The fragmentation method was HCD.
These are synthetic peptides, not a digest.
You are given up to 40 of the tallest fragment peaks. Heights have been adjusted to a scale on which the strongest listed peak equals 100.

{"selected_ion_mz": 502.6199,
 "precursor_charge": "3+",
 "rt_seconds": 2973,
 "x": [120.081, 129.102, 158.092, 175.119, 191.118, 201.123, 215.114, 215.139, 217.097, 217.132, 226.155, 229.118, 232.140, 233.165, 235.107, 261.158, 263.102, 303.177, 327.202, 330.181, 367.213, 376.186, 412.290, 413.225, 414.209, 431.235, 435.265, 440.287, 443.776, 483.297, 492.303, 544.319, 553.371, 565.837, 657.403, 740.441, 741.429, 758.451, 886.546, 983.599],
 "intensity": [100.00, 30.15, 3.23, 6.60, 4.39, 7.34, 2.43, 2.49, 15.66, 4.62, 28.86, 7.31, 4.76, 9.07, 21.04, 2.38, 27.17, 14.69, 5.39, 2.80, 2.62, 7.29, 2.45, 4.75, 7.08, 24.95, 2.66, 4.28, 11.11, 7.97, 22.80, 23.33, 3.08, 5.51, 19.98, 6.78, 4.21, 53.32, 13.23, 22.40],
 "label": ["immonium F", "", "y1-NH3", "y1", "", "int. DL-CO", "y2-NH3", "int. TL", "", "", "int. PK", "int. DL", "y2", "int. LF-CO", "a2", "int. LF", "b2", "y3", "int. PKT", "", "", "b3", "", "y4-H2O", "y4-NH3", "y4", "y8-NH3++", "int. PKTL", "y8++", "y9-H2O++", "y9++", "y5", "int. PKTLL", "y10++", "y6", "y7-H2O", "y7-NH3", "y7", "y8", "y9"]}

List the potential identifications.
FDLFPKTLLQAGR, secure

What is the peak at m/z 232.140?
m/z 232.140 = y2; the last 2 residues (GR), charge 1+.

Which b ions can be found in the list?
b2 and b3.

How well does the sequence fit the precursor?
theoretical_mz=502.6207; error=-1.5 ppm.

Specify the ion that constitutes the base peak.
What appears at m/z 120.081 is immonium F, namely the immonium ion of phenylalanine.